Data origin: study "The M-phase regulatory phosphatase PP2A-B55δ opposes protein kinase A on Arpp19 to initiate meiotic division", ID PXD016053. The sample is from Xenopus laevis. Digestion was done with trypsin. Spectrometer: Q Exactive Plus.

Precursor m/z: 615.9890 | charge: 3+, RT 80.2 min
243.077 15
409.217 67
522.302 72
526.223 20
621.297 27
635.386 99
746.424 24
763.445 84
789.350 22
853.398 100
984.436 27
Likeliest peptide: SAEHTLVDMVQLLFSR
Probability: 90%
Modified residues: none
Chemical formula: C81H132N22O25S
Precursor error: -0.2 ppm
Share of listed intensity explained: 93%
Ions assigned: 853.398: b8, 635.386: y5, 763.445: y6, 522.302: y4, 409.217: y3, 984.436: b9, 621.297: b6-H2O, 746.424: y6-NH3, 526.223: b5